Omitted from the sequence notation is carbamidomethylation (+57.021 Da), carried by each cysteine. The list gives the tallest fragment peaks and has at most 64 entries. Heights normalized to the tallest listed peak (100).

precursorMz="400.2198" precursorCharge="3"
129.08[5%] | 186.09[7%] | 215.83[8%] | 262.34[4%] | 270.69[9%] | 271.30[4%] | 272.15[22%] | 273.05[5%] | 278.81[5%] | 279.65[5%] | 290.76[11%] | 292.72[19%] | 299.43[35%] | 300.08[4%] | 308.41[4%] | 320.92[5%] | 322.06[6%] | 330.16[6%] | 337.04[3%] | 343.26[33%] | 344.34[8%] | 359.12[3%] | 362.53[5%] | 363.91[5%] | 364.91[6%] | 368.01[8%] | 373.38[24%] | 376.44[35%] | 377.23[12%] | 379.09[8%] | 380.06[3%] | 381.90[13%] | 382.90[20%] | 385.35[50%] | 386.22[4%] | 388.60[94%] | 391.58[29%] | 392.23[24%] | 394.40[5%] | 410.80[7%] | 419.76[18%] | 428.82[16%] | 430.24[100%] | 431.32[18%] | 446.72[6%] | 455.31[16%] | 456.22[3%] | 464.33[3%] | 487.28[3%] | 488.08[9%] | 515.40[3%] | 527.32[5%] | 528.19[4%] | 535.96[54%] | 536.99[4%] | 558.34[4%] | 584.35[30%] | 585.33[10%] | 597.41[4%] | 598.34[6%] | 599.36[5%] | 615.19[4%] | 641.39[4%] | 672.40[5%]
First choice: LRNAEGQSAPR 99%
Elemental formula: C48H83N19O17
Monoisotopic mass: 1197.6214 Da
Backbone bonds with an ion: 6 of 10
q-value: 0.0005
Order not fixed by the main ion series: L1-A4, P10-R11
Peak labels: {"y5-H2O²⁺": 270.69, "y2": 272.15, "y5²⁺": 279.65, "b5²⁺": 292.72, "y3": 343.26, "b7-H2O²⁺": 376.44, "b7²⁺": 385.35, "b8-H2O²⁺": 419.76, "b8²⁺": 428.82, "y4": 430.24, "y4 13C": 431.32, "b4": 455.31, "b4 13C": 456.22, "b9²⁺": 464.33, "y5": 558.34, "b5": 584.35, "b5 13C": 585.33, "b6": 641.39}

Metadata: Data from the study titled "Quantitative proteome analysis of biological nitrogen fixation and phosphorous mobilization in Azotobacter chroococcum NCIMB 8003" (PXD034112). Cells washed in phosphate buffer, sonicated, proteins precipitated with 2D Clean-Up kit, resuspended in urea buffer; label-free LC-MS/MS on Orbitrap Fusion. The sample: organism: Azotobacter chroococcum; strain: NCIMB 8003; material: cells. Digest: trypsin. The fragmentation method was CID, and the measurements were made on Orbitrap Fusion. Low-resolution MS/MS; allow 0.5 m/z on fragment masses.